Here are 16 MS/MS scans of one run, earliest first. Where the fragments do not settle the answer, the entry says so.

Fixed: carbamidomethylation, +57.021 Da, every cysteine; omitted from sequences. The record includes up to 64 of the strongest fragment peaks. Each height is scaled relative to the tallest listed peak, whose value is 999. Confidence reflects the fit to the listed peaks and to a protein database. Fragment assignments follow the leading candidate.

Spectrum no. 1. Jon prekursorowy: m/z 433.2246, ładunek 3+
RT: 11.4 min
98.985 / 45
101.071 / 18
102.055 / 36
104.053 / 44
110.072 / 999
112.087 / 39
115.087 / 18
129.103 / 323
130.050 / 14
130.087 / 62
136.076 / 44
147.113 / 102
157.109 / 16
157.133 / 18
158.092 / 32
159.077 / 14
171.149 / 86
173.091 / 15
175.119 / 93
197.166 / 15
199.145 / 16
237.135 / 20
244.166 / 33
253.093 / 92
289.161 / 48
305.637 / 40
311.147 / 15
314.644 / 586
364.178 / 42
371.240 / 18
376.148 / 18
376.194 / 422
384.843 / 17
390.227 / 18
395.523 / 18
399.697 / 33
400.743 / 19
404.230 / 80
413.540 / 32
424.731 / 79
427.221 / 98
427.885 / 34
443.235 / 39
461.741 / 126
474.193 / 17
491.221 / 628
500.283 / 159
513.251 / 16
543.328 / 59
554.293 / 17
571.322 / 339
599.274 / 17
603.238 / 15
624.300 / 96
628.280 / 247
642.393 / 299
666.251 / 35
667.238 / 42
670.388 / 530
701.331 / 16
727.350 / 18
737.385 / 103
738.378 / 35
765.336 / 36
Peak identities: no assignments
Best hit: unknown

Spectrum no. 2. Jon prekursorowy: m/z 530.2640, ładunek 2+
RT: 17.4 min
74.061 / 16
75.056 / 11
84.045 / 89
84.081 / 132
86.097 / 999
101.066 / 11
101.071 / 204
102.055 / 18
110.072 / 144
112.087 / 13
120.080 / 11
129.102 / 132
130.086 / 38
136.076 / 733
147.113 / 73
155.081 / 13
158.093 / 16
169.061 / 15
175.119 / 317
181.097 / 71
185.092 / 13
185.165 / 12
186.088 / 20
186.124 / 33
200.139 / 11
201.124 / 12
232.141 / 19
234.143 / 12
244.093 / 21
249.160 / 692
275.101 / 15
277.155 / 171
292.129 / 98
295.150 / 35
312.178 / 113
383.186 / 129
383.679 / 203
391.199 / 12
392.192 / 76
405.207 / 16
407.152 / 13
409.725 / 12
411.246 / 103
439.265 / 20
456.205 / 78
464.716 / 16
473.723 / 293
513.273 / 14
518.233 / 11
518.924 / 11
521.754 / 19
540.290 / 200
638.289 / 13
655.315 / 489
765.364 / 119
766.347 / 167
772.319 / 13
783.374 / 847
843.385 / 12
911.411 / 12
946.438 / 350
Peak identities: no assignments
Best hit: no peptide assigned

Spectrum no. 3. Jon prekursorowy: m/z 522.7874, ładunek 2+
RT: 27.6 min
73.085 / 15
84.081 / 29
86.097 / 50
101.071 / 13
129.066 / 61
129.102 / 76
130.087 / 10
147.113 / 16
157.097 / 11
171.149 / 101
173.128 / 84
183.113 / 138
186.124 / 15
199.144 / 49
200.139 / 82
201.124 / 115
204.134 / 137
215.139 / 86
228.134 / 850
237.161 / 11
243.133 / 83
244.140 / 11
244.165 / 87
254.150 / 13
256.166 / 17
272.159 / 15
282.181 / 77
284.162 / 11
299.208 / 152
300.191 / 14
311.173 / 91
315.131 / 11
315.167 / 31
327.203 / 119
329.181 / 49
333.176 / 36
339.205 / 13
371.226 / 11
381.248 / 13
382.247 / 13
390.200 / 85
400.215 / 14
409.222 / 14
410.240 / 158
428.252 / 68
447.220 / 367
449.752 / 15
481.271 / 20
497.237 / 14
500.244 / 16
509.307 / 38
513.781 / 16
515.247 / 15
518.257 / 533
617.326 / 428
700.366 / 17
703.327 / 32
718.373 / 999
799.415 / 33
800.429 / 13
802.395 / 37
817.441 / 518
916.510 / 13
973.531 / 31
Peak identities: no assignments
Best hit: none found

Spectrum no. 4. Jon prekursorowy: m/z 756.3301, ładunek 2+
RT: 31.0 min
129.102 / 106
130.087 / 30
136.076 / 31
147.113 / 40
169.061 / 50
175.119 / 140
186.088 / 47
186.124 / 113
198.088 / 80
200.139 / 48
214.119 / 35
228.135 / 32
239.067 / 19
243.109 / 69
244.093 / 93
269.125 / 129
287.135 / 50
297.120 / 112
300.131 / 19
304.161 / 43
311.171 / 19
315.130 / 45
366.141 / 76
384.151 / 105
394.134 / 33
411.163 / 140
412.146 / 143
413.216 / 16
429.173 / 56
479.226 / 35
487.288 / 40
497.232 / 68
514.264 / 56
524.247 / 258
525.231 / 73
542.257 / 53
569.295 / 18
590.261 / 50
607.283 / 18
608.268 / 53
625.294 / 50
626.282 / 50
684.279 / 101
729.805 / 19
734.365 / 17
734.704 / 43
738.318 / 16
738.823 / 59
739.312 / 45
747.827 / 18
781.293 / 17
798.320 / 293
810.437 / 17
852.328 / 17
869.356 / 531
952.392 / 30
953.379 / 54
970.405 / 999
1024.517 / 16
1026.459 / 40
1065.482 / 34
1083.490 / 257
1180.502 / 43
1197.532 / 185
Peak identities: no assignments
Best hit: no confident match

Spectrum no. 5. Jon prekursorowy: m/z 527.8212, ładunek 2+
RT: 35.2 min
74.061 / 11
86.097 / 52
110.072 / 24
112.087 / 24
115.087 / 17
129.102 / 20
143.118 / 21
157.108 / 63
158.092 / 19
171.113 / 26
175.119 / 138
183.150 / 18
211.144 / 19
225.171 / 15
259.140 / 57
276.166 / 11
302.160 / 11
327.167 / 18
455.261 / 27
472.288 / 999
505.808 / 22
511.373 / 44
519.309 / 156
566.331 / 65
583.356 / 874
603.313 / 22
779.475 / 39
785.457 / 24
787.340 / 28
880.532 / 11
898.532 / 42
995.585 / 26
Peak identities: y4 472.288, b5 583.356, precursor-NH3(2+) 519.309, y1 175.119, b5-NH3 566.331, y1-H2O 157.108, y2-NH3 259.140, y8 898.532, b7 779.475, y4-NH3 455.261, immonium R-NH3 112.087, y1-NH3 158.092, y2 276.166, immonium T 74.061, b8 880.532
Best hit: RVVVD[Methyl]PVTR
Match confidence: 0.85
Mods: methylation on D5
Precursor mass error: -1.5 ppm

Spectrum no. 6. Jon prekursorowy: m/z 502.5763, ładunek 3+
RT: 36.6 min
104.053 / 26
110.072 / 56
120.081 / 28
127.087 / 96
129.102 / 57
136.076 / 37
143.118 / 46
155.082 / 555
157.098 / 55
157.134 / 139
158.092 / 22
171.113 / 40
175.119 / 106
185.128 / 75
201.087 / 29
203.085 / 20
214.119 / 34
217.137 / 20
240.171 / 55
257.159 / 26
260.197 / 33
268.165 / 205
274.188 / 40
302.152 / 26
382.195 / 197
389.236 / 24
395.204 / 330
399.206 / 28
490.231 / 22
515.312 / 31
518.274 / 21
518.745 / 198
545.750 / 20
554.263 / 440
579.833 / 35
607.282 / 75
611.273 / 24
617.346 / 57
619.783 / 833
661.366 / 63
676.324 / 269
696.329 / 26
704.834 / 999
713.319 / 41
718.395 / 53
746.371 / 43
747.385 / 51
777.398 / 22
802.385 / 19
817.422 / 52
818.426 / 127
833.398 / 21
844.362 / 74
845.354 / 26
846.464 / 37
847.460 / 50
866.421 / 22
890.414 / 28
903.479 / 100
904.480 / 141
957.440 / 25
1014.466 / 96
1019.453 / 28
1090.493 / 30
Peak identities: y13(2+) 704.834, y11(2+) 619.783, b2 155.082, y10(2+) 554.263, y3 395.204, y12(2+) 676.324, b3 268.165, y9(2+) 518.745, y6(2+) 382.195, y1 175.119, a2 127.087, y5 607.282, a3 240.171, internal GI-CO 143.118, internal GI 171.113, immonium Y 136.076, y10-NH3 1090.493, y9-NH3 1019.453, b4 399.206, y13-NH3(2+) 696.329, internal GIM 302.152, immonium M 104.053, y11-NH3(2+) 611.273, y1-NH3 158.092, y8(2+) 490.231, internal MA 203.085, y10-NH3(2+) 545.750
Best hit: PGIMAGTDRPDYGR
Match confidence: 0.99
Mods: none
Precursor mass error: -1.5 ppm

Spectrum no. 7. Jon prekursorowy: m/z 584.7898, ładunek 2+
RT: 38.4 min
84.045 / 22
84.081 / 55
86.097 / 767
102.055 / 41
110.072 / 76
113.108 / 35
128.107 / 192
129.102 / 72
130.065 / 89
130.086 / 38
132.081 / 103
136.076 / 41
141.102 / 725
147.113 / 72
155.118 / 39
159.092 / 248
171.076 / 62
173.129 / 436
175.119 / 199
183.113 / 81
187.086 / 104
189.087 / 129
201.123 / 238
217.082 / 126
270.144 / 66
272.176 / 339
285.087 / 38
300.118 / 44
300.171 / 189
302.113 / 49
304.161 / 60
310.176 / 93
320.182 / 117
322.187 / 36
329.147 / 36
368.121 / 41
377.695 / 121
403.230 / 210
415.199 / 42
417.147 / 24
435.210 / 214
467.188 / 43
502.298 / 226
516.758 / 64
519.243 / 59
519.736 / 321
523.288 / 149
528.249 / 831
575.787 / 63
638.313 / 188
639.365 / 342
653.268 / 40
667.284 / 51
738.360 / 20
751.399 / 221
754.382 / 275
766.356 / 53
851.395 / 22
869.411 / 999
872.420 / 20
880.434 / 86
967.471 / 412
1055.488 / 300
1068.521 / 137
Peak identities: no assignments
Best hit: not identified

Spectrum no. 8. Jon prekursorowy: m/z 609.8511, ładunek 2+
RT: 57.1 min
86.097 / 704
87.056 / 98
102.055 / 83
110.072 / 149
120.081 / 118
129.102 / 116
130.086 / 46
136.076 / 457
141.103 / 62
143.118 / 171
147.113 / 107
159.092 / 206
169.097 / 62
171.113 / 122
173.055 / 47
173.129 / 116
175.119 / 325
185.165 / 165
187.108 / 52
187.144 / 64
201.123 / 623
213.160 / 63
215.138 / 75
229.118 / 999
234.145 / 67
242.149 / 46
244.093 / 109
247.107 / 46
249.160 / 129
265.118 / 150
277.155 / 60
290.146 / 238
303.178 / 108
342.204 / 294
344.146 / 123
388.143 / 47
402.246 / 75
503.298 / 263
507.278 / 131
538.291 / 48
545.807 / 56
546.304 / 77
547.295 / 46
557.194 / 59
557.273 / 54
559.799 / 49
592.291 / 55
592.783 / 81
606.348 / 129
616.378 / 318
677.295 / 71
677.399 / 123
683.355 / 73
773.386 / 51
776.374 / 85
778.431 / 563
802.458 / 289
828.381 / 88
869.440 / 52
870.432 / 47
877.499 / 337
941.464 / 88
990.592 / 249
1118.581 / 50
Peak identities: no assignments
Best hit: none found

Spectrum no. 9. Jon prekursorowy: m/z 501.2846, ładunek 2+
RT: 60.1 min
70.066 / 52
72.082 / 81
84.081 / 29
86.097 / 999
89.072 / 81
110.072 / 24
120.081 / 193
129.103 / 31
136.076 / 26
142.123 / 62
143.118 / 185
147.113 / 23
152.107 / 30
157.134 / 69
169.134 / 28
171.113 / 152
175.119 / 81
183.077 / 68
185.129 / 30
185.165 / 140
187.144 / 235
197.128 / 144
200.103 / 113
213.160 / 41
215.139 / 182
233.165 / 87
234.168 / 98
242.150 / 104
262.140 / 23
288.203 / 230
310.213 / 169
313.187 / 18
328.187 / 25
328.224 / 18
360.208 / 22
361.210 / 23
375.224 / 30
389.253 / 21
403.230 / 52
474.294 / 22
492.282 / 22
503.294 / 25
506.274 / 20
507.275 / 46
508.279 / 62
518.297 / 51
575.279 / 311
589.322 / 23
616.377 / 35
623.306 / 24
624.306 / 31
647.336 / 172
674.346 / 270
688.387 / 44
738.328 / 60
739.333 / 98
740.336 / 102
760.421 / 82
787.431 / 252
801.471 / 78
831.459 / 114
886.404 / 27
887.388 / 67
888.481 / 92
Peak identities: immonium L/I 86.097, y5 575.279, y6 674.346, y7 787.431, a2 187.144, y2 288.203, b2 215.139, b3-H2O 310.213, b2-H2O 197.128, internal LV-CO 185.165, y8 888.481, y1 175.119, immonium V 72.082, y3 403.230, internal LV 213.160, precursor-H2O(2+) 492.282, b3 328.224
Best hit: LTLVGDDLR
Match confidence: 0.90
Mods: none
Precursor mass error: -0.7 ppm

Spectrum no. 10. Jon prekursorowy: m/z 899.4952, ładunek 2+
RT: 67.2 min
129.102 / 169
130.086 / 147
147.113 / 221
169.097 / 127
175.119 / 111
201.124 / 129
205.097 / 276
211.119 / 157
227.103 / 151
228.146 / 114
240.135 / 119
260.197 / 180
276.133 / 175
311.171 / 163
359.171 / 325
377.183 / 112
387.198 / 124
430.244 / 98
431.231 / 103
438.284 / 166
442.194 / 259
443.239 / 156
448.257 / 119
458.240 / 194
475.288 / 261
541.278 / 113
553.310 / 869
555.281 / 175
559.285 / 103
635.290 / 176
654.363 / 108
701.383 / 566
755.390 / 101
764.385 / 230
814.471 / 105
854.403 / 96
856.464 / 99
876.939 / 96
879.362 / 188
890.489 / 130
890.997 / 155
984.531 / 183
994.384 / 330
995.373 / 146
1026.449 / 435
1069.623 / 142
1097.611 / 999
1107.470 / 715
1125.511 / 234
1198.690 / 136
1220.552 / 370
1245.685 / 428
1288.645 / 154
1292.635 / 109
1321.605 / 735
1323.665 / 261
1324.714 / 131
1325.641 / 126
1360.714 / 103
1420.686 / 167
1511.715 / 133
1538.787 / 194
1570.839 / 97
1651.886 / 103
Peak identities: b11 1097.611, b5 553.310, y6 701.383, y12 1245.685, y4 475.288, internal PESQ 442.194, y1 147.113, b15 1538.787, b10 984.531, y2 260.197, internal PESQI 555.281, y1-H2O 129.102, b4 438.284, b2-NH3 211.119, precursor-H2O(2+) iso1 890.997, y1-NH3 130.086, a11 1069.623, precursor-H2O(2+) 890.489, b2 228.146, y7 814.471, y13 1360.714, b16 1651.886, b8 856.464, y15 1570.839
Best hit: GR[Methyl]PIDGFVGALPESQIK
Match confidence: 0.90
Mods: methylation on R2
Precursor mass error: -1.5 ppm

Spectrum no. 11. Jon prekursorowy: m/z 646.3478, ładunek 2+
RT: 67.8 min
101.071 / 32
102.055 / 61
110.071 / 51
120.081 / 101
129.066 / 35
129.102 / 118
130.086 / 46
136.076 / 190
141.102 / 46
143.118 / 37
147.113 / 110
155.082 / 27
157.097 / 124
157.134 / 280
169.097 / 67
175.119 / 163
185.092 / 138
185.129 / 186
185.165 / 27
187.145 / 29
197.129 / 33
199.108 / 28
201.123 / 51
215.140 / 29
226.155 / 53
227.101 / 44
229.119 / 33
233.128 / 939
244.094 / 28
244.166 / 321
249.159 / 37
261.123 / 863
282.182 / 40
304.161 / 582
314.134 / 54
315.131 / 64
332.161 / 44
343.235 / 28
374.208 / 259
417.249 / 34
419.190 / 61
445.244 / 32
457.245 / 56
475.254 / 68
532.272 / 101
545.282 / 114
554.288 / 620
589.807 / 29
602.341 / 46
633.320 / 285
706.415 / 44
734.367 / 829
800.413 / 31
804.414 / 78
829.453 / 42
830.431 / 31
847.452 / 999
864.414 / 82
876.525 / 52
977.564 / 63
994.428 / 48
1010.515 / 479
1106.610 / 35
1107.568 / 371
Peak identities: y2 244.166, immonium Y 136.076, b2 185.092, a2 157.097, y1-H2O 129.102, y1 147.113, y9 977.564, immonium E 102.055, b3 314.134, y2-H2O 226.155, y8 876.525, y1-NH3 130.086, y11(2+) 602.341, y6 706.415, y10 1106.610, y3 343.235
Best hit: SPETGLSIYVPK isolated at M+1
Match confidence: 0.80

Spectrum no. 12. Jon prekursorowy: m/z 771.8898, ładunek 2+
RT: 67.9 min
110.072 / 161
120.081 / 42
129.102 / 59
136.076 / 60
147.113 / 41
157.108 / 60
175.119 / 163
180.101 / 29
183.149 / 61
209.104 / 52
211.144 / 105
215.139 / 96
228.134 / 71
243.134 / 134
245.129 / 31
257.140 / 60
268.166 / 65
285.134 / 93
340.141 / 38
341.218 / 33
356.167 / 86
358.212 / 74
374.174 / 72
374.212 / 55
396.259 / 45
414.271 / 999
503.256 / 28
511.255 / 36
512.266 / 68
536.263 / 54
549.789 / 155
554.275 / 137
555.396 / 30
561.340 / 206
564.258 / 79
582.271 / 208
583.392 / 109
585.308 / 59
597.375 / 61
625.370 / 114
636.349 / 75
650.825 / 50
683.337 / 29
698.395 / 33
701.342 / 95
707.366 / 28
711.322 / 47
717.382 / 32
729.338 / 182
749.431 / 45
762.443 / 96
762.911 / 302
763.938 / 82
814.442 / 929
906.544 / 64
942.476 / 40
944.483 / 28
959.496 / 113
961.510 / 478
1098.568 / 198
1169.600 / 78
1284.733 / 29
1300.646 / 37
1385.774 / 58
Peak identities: y7 814.442, y8 961.510, b5 582.271, y9 1098.568, b6 729.338, y1 175.119, immonium H 110.072, y9(2+) 549.789, a5 554.275, b2 243.134, a2 215.139, a6 701.342, internal HF 285.134, b3-H2O 356.167, b5-H2O 564.258, y10 1169.600, b3 374.174, internal HF-CO 257.140, y1-H2O 157.108, y10(2+) 585.308, internal AH 209.104, y11(2+) 650.825, b6-H2O 711.322, immonium F 120.081, internal MAH 340.141, y11 1300.646, y6 717.382, internal FP 245.129, y8-NH3 944.483, y12(2+) 707.366, y4 503.256
Best hit: ELMAHFPTLAT[Formyl]QR
Match confidence: 0.80

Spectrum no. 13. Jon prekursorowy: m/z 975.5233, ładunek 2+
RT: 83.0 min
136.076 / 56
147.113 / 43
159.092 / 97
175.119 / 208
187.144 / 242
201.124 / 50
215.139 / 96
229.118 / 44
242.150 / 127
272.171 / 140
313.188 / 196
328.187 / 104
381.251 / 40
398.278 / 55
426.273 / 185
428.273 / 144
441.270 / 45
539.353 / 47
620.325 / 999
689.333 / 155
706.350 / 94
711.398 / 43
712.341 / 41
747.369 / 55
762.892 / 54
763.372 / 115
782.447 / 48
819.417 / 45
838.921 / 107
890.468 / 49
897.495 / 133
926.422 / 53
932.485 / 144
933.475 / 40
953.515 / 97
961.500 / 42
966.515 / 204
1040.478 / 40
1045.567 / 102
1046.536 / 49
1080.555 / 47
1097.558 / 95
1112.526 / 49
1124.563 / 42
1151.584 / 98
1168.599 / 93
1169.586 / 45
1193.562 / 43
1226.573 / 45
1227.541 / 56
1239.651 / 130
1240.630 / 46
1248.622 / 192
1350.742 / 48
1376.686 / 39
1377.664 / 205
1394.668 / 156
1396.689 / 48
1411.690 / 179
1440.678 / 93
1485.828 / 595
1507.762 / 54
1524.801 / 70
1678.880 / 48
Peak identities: y12(2+) 620.325, y1 175.119, precursor-H2O(2+) 966.515, b4 313.188, b5 426.273, y14 1411.690, y14-NH3 1394.668, y3 428.273, y2 272.171, y12 1239.651, b3 242.150, y11-NH3 1151.584, y10 1097.558, y14(2+) 706.350, y11 1168.599, y15 1524.801, a5 398.278, y15-NH3 1507.762, y15(2+) 762.892, internal VE-CO 201.124, y18(2+) 890.468, b18 1678.880, b9 782.447, y10-NH3 1080.555, b6 539.353, internal VE 229.118, b8 711.398
Best hit: GLAALLGDAAADAAP[Oxidation]VERPR
Match confidence: 0.65

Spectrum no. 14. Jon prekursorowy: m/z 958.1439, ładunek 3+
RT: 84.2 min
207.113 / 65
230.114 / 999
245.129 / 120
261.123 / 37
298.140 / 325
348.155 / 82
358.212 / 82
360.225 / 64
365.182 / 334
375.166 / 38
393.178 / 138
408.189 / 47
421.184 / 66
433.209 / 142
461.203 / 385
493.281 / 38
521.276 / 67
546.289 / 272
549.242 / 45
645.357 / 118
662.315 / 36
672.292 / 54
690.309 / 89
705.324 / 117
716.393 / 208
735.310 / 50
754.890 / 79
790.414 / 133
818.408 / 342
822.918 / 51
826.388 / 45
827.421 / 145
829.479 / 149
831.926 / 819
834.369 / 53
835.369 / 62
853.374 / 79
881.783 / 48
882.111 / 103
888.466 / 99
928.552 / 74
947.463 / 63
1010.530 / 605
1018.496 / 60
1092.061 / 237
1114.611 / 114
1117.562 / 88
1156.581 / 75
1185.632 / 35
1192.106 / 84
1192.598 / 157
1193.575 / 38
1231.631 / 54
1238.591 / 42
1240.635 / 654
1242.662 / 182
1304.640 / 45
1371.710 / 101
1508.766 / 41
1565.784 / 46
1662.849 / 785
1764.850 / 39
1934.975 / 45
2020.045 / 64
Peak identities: no assignments
Best hit: not identified

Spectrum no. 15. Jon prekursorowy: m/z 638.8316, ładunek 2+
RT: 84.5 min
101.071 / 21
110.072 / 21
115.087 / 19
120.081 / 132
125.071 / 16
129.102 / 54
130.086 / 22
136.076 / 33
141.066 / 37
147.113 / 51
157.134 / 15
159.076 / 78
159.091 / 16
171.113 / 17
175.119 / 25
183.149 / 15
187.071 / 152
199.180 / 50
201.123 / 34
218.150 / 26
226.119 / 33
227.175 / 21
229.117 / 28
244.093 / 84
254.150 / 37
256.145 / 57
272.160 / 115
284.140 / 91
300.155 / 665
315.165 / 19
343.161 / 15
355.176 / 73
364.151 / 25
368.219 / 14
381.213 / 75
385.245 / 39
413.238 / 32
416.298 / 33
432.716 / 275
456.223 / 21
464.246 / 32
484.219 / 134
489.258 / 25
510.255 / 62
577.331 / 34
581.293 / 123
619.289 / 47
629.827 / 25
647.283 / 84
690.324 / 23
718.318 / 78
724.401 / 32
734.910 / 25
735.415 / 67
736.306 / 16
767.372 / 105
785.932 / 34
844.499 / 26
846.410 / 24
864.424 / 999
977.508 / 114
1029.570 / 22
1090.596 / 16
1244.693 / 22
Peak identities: y7 864.424, b3 300.155, y7(2+) 432.716, b2 187.071, internal PWAE 484.219, y5 581.293, a3 272.160, y8 977.508, y6 767.372, internal PW 284.140, internal PWAEY 647.283, internal PWAEYA 718.318, a2 159.076, y3 381.213, internal PWA 355.176, y4 510.255, internal PW-CO 256.145, y1-H2O 129.102, y1 147.113, internal IL-CO 199.180, a4 385.245, y2-NH3 201.123, immonium Y 136.076, b4 413.238, internal DI 229.117, y2 218.150, internal AEY 364.151, precursor-H2O(2+) 629.827, y8(2+) 489.258, y7-H2O 846.410, y1-NH3 130.086, internal IL 227.175, immonium W 159.091, y9 1090.596
Best hit: ADILPWAEYAK
Match confidence: 0.99
Mods: none
Precursor mass error: -1.0 ppm

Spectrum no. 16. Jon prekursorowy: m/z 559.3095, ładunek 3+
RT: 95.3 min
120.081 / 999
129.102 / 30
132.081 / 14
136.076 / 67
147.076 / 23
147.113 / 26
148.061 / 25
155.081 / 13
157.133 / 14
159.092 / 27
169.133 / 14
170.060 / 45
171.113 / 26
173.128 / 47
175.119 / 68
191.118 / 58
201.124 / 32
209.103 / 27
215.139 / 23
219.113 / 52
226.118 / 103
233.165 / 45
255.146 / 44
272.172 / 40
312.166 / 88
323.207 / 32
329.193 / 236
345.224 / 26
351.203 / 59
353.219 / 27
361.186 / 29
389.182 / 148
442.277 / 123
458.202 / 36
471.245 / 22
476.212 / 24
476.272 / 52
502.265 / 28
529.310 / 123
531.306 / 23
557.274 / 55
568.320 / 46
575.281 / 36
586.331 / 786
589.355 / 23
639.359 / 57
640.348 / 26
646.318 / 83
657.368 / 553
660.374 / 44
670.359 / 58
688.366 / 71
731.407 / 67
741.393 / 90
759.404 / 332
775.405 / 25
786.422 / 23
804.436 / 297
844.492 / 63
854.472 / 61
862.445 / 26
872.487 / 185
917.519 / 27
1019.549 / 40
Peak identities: no assignments
Best hit: no confident match

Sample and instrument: Source species: Methylocystis hydrogenophila. Sample conditions: strain: SC2; material: cells. Peptides were generated by digestion with trypsin. Note that the instrument was Q Exactive.